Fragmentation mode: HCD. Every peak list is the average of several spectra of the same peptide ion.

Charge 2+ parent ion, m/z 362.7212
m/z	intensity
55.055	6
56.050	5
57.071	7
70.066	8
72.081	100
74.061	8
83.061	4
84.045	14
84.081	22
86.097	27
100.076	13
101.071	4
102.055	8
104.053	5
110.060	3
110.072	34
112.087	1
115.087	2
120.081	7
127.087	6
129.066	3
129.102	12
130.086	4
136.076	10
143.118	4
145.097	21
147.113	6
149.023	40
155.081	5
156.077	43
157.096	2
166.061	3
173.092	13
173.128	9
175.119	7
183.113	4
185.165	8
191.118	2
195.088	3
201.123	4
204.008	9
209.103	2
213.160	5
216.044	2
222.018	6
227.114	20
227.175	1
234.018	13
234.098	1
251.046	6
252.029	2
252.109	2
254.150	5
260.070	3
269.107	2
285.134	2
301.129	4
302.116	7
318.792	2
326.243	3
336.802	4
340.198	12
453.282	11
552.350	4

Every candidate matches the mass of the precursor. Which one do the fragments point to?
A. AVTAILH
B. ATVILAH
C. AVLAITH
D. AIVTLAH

ATVILAH, option B.

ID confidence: 0.99
Explained peaks: [(72.081, "imm. V"), (74.061, "imm. T"), (86.097, "imm. L/I"), (110.072, "imm. H"), (145.097, "a2"), (155.081, "b2-H2O"), (156.077, "y1"), (173.092, "b2"), (173.128, "internal TV-CO"), (183.113, "internal TV-H2O"), (185.165, "internal VI-CO"), (201.123, "internal TV"), (209.103, "y2-H2O"), (213.160, "internal VI"), (227.114, "y2"), (227.175, "internal IL"), (254.150, "b3-H2O"), (326.243, "internal VIL"), (340.198, "y3"), (453.282, "y4"), (552.350, "y5")]